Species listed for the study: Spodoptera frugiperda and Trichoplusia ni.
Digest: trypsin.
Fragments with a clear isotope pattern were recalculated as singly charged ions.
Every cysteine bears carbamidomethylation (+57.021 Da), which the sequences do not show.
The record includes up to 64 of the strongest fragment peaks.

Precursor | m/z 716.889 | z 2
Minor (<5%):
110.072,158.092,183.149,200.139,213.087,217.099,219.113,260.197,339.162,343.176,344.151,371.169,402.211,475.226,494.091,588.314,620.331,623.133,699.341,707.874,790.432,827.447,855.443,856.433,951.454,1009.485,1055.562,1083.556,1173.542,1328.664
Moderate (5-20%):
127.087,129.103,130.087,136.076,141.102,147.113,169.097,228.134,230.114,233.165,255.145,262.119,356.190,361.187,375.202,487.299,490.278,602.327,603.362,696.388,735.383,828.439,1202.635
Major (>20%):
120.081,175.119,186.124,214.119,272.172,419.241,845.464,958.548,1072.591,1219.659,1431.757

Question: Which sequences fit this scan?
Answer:
1) NVFNLQNLAFPR: 0.99

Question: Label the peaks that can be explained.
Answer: Imm-F (120.08); y1-NH3 (158.09); y1 (175.12); a2 (186.12); internal-NL-CO (200.14); b2 (214.12); internal-AF (219.11); internal-NL (228.13); y2-NH3 (255.15); internal-FN (262.12); y2 (272.17); b3-H2O (343.18); internal-NLQ (356.19); b3 (361.19); internal-FNL (375.20); y3-NH3 (402.21); y3 (419.24); b4 (475.23); y4 (490.28); b5 (588.31); y5 (603.36); b6-NH3 (699.34); y7-NH3 (828.44); y7 (845.46); y8 (958.55); y9-NH3 (1055.56); y9 (1072.59); y10-NH3 (1202.64); y10 (1219.66)

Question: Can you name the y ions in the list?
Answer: y1, y2, y3, y4, y5, y7, y8, y9 and y10.